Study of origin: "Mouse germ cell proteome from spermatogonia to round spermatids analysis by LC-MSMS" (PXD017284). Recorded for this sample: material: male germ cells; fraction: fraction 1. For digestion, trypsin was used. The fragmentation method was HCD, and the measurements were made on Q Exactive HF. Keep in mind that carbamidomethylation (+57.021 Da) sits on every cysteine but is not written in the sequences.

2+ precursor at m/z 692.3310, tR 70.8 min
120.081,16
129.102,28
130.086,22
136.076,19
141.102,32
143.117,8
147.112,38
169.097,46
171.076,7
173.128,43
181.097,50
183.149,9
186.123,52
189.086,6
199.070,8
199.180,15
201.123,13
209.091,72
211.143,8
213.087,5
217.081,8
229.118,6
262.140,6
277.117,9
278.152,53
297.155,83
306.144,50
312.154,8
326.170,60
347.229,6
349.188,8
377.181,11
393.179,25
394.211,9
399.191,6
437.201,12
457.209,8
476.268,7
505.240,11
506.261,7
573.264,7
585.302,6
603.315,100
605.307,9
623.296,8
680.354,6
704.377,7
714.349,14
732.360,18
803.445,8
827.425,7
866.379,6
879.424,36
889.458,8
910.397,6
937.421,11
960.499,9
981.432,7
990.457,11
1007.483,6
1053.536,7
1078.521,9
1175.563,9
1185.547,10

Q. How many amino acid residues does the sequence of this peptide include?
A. Its length is 12 residues.

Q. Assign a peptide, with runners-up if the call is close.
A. [Gln->pyro-Glu]-QPPAQFEPLDMK (prob. 0.99)

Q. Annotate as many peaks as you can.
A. F immonium = 120.081, y1-18 = 129.102, y1-17 = 130.086, PA-28 internal = 141.102, y1 = 147.112, PA internal = 169.097, a2 = 181.097, PL-28 internal = 183.149, LD-28 internal = 201.123, b2 = 209.091, PL internal = 211.143, LD internal = 229.118, FE internal = 277.117, y2 = 278.152, PAQ internal = 297.155, b3 = 306.144, PLD internal = 326.170, a4 = 349.188, b4 = 377.181, y3 = 393.179, PLDM internal = 457.209, b5 = 505.240, y4 = 506.261, PAQFE internal = 573.264, y5-18 = 585.302, y5 = 603.315, y6-18 = 714.349, y6 = 732.360, y7 = 879.424, y8-17 = 990.457, y8 = 1007.483, y9 = 1078.521, y10 = 1175.563